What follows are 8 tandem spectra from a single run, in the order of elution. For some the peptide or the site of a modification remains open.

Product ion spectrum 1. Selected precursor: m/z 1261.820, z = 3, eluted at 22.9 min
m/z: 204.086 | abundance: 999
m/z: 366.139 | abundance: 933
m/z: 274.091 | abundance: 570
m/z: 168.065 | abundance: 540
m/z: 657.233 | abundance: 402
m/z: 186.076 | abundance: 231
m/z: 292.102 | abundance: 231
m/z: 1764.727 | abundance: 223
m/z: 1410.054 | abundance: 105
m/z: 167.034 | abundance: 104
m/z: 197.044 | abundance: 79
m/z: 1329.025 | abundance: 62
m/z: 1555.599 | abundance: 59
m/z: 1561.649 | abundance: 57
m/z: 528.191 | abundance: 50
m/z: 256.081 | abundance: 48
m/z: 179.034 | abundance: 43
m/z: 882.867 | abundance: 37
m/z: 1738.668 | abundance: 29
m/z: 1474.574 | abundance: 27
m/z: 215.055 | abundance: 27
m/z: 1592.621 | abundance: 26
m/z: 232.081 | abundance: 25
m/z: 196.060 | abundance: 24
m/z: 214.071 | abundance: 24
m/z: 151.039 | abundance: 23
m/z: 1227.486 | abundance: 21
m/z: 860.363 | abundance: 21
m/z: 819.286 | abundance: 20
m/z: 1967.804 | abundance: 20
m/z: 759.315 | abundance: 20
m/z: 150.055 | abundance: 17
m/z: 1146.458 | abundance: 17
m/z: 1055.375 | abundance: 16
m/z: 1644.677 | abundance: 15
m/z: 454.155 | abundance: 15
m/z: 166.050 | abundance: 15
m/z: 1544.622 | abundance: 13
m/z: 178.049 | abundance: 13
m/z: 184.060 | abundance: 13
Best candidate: ISEENETTC(+57.02)YMGK carrying about 2222 Da of N-glycan of unsettled composition 90%
Neutral mass: 3782.438 Da
Ion assignments: 759.315 [y6]; 860.363 [y7]; 1227.486 [b10]; 168.065 [oxonium HexNAc-2H2O]; 186.076 [oxonium HexNAc-H2O]; 204.086 [oxonium HexNAc]; 274.091 [oxonium NeuAc-H2O]; 292.102 [oxonium NeuAc]; 366.139 [oxonium HexHexNAc]; 528.191 [oxonium Hex2HexNAc]; 657.233 [oxonium HexHexNAcNeuAc]; 882.867 [Y1^2]; 1146.458 [Y4^2]; 1561.649 [Y0]; 1764.727 [Y1]; 1967.804 [Y2]

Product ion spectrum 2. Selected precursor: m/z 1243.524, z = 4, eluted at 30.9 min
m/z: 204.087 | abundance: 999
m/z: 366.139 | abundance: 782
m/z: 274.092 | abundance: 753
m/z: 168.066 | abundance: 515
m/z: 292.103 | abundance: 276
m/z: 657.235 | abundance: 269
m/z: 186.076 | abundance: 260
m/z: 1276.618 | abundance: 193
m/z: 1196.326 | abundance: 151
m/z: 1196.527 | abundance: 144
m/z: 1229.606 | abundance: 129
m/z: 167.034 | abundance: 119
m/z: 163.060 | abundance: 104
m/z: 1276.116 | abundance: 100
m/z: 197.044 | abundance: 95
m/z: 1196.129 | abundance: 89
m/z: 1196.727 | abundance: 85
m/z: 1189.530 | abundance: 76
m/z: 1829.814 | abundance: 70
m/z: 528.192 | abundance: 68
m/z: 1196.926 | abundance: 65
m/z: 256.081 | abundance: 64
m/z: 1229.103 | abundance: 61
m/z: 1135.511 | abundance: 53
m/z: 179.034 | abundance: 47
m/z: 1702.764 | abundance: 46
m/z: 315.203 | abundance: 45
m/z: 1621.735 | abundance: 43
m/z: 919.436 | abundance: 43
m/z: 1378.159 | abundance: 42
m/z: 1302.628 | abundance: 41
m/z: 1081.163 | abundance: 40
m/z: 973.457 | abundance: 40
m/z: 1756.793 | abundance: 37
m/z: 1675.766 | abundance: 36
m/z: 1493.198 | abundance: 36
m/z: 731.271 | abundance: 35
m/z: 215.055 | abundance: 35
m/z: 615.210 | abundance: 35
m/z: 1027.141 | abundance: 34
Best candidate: no peptide assigned
Neutral mass: 4970.067 Da

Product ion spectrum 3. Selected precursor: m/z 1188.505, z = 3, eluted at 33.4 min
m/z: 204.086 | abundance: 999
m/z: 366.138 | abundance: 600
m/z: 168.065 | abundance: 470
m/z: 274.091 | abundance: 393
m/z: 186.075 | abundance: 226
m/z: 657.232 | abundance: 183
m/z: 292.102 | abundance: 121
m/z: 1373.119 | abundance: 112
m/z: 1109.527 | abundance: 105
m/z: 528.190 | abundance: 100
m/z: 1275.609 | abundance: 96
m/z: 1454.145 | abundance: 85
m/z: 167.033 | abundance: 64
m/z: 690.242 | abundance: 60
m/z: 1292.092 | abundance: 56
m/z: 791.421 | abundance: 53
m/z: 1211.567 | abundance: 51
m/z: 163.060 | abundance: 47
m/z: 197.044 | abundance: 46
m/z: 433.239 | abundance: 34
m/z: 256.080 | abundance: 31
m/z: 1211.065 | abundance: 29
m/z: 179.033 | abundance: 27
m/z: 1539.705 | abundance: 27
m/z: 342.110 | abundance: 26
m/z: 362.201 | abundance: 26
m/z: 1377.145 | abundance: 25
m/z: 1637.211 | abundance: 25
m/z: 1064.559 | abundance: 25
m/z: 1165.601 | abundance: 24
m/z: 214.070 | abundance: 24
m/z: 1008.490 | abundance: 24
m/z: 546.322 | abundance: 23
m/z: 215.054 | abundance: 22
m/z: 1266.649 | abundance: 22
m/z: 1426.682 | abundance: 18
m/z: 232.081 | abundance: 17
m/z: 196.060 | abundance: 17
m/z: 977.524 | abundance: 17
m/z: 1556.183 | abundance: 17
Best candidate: VIDFN(+1548.54)C(+57.02)TTSSVSSALANTK 90%
Explained intensity: 86%
Cleavages seen: 9 of 18
Neutral mass: 3562.493 Da
Ion assignments: 362.201 [y3]; 433.239 [y4]; 546.322 [y5]; 791.421 [y8]; 977.524 [y10]; 1064.559 [y11]; 1165.601 [y12]; 1266.649 [y13]; 1426.682 [y14]; 168.065 [oxonium HexNAc-2H2O]; 186.075 [oxonium HexNAc-H2O]; 204.086 [oxonium HexNAc]; 274.091 [oxonium NeuAc-H2O]; 292.102 [oxonium NeuAc]; 366.138 [oxonium HexHexNAc]; 528.190 [oxonium Hex2HexNAc]; 657.232 [oxonium HexHexNAcNeuAc]; 1109.527 [Y1^2]; 1211.065 [Y2^2]; 1292.092 [Y3^2]; 1373.119 [Y4^2]; 1454.145 [Y5^2]; 1211.567 [Y2^2+i]

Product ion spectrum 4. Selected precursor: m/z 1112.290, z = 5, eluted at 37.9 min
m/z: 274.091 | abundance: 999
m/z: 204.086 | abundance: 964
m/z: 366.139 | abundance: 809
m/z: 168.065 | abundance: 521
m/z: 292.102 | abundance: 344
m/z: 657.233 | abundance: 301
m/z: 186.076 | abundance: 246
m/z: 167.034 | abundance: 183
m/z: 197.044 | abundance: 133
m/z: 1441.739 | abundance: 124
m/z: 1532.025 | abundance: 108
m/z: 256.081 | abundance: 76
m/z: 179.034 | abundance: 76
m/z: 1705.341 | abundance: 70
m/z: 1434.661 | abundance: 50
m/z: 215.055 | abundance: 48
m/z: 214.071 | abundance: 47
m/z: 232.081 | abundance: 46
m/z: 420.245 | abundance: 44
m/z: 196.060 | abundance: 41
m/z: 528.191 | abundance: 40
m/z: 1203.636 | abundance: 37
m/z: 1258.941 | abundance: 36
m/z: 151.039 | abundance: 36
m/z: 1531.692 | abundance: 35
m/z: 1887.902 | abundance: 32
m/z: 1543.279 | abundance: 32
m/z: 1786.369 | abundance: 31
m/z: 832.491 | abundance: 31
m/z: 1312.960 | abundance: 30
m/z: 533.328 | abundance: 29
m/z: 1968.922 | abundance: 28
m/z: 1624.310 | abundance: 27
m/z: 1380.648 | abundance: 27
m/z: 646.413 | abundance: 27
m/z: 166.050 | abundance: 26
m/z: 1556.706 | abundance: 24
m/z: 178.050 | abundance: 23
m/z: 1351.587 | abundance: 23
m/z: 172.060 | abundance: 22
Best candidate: MVSHHNLTTGATLINEQWLLTTAK plus an N-glycan near 2878 Da; its composition is open 90%
Neutral mass: 5556.414 Da
Ion assignments: 420.245 [y4]; 533.328 [y5]; 646.413 [y6]; 832.491 [y7]; 1203.636 [y10]; 168.065 [oxonium HexNAc-2H2O]; 186.076 [oxonium HexNAc-H2O]; 204.086 [oxonium HexNAc]; 274.091 [oxonium NeuAc-H2O]; 292.102 [oxonium NeuAc]; 366.139 [oxonium HexHexNAc]; 528.191 [oxonium Hex2HexNAc]; 657.233 [oxonium HexHexNAcNeuAc]; 1441.739 [Y1^2]; 1543.279 [Y2^2]; 1624.310 [Y3^2]; 1705.341 [Y4^2]; 1786.369 [Y5^2]

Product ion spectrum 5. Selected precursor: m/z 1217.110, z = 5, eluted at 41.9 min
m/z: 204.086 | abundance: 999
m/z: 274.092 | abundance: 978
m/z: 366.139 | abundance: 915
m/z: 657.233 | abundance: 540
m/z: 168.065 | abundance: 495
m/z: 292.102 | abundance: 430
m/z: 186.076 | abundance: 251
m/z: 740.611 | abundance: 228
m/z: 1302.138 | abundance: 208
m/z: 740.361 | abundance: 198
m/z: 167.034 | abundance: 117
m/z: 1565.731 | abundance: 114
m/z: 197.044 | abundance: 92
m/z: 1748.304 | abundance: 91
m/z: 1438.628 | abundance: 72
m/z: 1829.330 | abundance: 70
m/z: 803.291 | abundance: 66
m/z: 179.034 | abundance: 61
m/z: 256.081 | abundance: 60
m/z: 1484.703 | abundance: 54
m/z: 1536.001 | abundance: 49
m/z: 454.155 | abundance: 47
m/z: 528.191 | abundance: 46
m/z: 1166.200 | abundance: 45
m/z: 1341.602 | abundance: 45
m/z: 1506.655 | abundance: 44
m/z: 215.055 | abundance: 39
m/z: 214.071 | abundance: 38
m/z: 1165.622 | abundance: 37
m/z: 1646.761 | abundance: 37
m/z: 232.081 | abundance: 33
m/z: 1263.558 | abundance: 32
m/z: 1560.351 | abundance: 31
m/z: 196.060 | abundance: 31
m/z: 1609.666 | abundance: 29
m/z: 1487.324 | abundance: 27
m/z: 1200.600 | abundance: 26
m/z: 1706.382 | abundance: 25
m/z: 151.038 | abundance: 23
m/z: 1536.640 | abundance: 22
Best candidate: none found
Neutral mass: 6080.514 Da

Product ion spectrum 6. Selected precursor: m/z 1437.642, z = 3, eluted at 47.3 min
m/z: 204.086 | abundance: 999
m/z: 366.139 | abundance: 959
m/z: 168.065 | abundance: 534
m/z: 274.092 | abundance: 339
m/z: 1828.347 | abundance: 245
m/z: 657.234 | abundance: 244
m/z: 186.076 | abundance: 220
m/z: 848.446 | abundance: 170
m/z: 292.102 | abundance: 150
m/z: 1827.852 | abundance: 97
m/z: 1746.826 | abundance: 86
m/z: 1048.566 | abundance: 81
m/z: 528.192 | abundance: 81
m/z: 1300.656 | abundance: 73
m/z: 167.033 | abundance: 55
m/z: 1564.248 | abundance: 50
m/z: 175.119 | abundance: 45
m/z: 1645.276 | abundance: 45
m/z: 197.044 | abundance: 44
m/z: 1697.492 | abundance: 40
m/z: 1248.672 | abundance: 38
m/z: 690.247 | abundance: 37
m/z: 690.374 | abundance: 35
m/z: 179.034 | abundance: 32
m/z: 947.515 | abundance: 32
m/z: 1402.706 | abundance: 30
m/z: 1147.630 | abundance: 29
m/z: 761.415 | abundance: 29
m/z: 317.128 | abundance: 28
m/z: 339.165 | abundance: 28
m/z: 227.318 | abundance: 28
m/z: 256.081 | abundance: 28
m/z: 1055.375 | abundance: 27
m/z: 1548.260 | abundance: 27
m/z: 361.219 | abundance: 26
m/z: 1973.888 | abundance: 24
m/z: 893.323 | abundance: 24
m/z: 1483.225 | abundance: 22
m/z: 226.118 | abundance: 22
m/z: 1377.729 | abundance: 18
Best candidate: GC(+57.02)VLLSYLN(+1913.68)ETVTVSASLESVR 90%
Explained intensity: 83%
Cleavages seen: 11 of 21
Neutral mass: 4309.904 Da
Ion assignments: 175.119 [y1]; 361.219 [y3]; 690.374 [y6]; 761.415 [y7]; 848.446 [y8]; 947.515 [y9]; 1048.566 [y10]; 1147.630 [y11]; 1248.672 [y12]; 1377.729 [y13]; 317.128 [b3]; 168.065 [oxonium HexNAc-2H2O]; 186.076 [oxonium HexNAc-H2O]; 204.086 [oxonium HexNAc]; 274.092 [oxonium NeuAc-H2O]; 292.102 [oxonium NeuAc]; 366.139 [oxonium HexHexNAc]; 528.192 [oxonium Hex2HexNAc]; 657.234 [oxonium HexHexNAcNeuAc]; 1300.656 [Y1^2]; 1483.225 [Y3^2]; 1564.248 [Y4^2]; 1645.276 [Y5^2]

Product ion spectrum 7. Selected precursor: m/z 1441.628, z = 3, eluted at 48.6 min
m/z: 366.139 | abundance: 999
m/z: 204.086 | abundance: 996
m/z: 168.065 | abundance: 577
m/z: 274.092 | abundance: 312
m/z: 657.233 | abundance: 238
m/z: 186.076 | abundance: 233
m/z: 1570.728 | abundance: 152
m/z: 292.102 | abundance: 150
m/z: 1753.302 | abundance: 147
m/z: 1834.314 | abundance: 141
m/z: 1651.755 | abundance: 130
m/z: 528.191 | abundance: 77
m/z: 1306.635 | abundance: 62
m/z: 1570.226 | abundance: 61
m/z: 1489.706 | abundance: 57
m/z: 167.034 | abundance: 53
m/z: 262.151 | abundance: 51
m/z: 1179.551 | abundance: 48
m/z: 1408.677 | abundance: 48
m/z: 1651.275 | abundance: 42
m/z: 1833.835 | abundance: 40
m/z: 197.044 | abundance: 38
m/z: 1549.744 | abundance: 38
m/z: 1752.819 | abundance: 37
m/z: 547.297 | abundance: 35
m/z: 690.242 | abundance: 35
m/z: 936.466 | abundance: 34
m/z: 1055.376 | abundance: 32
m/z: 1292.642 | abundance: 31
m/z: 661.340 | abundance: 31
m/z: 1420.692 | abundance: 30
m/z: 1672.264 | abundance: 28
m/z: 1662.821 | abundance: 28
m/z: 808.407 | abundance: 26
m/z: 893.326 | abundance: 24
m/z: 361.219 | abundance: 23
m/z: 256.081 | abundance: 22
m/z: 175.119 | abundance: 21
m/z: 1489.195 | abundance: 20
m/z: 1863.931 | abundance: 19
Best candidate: MLN(+1913.68)TSSLLEQLNEQFNWVSR 90%
Explained intensity: 84%
Cleavages seen: 12 of 19
Neutral mass: 4321.862 Da
Ion assignments: 175.119 [y1]; 262.151 [y2]; 361.219 [y3]; 547.297 [y4]; 661.340 [y5]; 808.407 [y6]; 936.466 [y7]; 1179.551 [y9]; 1292.642 [y10]; 1420.692 [y11]; 1549.744 [y12]; 1662.821 [y13]; 168.065 [oxonium HexNAc-2H2O]; 186.076 [oxonium HexNAc-H2O]; 204.086 [oxonium HexNAc]; 274.092 [oxonium NeuAc-H2O]; 292.102 [oxonium NeuAc]; 366.139 [oxonium HexHexNAc]; 528.191 [oxonium Hex2HexNAc]; 657.233 [oxonium HexHexNAcNeuAc]; 1306.635 [Y1^2]; 1489.195 [Y3^2]; 1570.226 [Y4^2]; 1489.706 [Y3^2+i]; 1570.728 [Y4^2+i]

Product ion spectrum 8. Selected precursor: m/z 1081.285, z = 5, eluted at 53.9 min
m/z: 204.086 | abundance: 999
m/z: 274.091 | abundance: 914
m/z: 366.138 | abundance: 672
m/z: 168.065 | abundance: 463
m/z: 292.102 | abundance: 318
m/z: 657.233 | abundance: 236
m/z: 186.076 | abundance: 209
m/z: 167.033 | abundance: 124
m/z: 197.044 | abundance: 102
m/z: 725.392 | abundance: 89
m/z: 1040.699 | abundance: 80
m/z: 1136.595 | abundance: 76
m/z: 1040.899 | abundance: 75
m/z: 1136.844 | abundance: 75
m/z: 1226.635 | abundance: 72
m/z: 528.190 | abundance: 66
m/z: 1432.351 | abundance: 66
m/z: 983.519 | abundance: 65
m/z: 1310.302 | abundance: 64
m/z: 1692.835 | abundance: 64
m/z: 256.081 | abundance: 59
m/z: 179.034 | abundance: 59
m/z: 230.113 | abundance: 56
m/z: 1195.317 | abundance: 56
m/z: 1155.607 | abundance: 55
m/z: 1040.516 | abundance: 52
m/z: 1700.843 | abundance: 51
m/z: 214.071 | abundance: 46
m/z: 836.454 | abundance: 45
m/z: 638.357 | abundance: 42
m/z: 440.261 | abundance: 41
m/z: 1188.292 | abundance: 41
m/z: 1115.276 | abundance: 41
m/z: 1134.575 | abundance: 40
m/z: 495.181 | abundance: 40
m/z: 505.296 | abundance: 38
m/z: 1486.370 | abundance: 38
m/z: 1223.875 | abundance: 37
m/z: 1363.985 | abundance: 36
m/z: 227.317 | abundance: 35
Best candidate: no confident match
Neutral mass: 5401.389 Da

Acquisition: Digestion of the proteins employed trypsin. Fragmentation used: HCD.